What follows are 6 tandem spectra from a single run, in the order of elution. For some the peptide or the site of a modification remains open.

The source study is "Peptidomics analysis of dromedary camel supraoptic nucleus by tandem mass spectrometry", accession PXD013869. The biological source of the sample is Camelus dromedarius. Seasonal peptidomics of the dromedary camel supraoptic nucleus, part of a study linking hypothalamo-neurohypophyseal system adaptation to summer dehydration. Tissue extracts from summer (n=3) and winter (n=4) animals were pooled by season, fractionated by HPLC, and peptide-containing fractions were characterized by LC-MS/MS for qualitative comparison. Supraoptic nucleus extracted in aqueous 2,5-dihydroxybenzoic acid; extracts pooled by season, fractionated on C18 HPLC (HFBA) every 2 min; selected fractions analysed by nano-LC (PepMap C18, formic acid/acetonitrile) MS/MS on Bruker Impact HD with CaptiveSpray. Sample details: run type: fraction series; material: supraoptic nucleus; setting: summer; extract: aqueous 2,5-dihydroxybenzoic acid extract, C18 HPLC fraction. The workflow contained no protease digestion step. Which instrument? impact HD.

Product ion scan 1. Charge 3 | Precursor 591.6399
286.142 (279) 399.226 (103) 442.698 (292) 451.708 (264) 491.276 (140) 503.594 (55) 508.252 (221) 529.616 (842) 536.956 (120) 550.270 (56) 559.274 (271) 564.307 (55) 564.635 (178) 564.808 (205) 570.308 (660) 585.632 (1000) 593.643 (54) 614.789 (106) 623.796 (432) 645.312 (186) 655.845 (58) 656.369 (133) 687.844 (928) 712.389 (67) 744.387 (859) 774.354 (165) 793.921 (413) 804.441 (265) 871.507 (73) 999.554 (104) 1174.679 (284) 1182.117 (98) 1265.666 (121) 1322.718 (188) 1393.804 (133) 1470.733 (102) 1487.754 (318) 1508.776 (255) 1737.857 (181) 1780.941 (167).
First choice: GEVIKESKQEHKDVM(ox)
Confidence in the match: 0.99
Elemental formula: C74H125N21O27S; Cleavages seen: 11 of 14; Taxon: Camelus dromedarius; Measured neutral mass: 1771.898 Da
Peaks accounted for:
585.632 → prec-18^3+
687.844 → y11^2+
744.387 → y12^2+
529.616 → y13^3+
570.308 → prec-64^3+
623.796 → y10^2+
793.921 → y13^2+
1487.754 → y12
442.698 → y7-18^2+
286.142 → b3
559.274 → y9^2+
804.441 → b14^2+
451.708 → y7^2+
1508.776 → b13
508.252 → y4
564.808 → b10^2+
645.312 → y5
774.354 → y6
491.276 → b9-18^2+
656.369 → b6
1265.666 → b11
614.789 → y10-18^2+
999.554 → b9
399.226 → b4
1470.733 → y12-17
871.507 → b8
712.389 → y12-64^2+
655.845 → y11-64^2+
550.270 → y9-18^2+

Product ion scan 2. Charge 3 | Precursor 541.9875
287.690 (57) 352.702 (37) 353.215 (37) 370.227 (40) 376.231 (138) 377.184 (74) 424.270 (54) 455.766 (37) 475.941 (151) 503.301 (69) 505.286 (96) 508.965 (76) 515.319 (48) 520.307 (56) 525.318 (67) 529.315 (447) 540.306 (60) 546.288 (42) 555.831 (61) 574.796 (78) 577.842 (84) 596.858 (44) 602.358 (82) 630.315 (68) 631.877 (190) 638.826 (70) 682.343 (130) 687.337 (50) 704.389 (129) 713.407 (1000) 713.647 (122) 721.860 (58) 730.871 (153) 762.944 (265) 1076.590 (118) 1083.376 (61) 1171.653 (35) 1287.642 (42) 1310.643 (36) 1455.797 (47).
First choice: not identified
Measured neutral mass: 1622.941 Da

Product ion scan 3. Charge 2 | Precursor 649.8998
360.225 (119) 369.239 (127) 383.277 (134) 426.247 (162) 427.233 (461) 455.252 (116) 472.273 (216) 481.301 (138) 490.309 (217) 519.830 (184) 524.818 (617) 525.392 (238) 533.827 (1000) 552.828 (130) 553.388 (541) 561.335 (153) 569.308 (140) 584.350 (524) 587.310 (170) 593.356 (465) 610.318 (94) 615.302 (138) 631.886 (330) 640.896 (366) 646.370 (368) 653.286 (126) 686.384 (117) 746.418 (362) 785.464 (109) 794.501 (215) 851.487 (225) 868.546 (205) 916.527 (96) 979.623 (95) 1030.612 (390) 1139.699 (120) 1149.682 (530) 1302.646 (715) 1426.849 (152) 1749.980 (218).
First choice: ILRGLPGSGKSTL
Confidence in the match: 0.99
Elemental formula: C57H103N17O17; Cleavages seen: 8 of 12; Taxon: Camelus dromedarius; Measured neutral mass: 1297.785 Da
Peaks accounted for:
533.827 → b11^2+
524.818 → b11-18^2+
553.388 → b5
1149.682 → b12-18
584.350 → b12^2+
593.356 → y12^2+
427.233 → internal PGSGK
640.896 → prec-18^2+
746.418 → y8
525.392 → a5
851.487 → b9
490.309 → b10^2+
794.501 → b8
426.247 → b9^2+
481.301 → b10-18^2+
383.277 → b3
916.527 → y10
979.623 → b10

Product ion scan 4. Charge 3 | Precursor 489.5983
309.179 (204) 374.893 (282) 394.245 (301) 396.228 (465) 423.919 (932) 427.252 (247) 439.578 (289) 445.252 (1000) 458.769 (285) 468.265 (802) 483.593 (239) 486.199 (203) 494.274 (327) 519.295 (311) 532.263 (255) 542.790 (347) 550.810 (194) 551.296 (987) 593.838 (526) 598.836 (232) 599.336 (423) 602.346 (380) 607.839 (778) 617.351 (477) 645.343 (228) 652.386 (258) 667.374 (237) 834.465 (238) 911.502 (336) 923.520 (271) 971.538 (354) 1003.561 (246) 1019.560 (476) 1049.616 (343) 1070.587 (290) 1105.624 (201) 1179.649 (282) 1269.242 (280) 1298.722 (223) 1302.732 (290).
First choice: M(ox)QQKLVDKNIFS
Confidence in the match: 0.90
Elemental formula: C64H107N17O20S; Cleavages seen: 5 of 11; Taxon: Camelus dromedarius; Measured neutral mass: 1465.773 Da
Peaks accounted for:
551.296 → b9^2+
468.265 → y8^2+
607.839 → b10^2+
617.351 → a5
542.790 → b9-17^2+
494.274 → b8^2+
1302.732 → y11-17
532.263 → b4
483.593 → prec-18^3+
598.836 → b10-18^2+
645.343 → b5

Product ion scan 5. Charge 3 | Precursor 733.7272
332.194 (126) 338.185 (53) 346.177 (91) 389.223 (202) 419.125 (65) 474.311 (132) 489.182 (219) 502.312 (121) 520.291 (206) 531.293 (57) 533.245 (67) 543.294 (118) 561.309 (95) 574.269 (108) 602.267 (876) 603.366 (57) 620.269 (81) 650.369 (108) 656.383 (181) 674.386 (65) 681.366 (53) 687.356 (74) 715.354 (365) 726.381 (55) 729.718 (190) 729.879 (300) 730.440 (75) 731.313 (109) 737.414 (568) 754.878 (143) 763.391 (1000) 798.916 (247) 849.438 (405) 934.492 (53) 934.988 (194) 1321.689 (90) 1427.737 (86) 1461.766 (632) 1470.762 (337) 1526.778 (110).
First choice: AFLGLTAPPGSKEAEAQAKQQG
Confidence in the match: 0.90
Elemental formula: C96H155N27O32; Cleavages seen: 7 of 21; Taxon: Camelus dromedarius; Measured neutral mass: 2198.160 Da
Peaks accounted for:
763.391 → y15^2+
849.438 → y17^2+
798.916 → y16^2+
389.223 → b4
656.383 → b7-18
754.878 → y15-17^2+
474.311 → a5
332.194 → b3
502.312 → b5
674.386 → b7
603.366 → b6
531.293 → y5
726.381 → b15-18^2+
934.492 → b19^2+

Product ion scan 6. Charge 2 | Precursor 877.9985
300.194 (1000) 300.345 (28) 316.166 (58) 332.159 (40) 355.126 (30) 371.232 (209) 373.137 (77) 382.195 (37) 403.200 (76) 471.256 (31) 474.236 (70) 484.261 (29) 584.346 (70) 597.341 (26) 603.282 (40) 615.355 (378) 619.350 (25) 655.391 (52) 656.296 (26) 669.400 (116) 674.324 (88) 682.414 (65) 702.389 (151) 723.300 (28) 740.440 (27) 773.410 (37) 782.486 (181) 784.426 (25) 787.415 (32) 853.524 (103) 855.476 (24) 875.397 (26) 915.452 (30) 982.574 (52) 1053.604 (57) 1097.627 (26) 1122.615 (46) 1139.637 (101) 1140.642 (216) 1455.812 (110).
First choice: VVKNEVIAEASPFAPAL
Confidence in the match: 0.99
Elemental formula: C81H131N19O24; Cleavages seen: 9 of 16; Taxon: Camelus dromedarius; Measured neutral mass: 1753.982 Da
Peaks accounted for:
300.194 → y3
615.355 → y6
1140.642 → b11
371.232 → y4
782.486 → b7
702.389 → y7
669.400 → b6
1455.812 → b14
853.524 → b8
403.200 → internal ASPF
316.166 → internal PFA
1053.604 → b10
982.574 → b9
1122.615 → b11-18
332.159 → internal SPF
471.256 → internal VKNE
484.261 → internal PFAPA
619.350 → b12^2+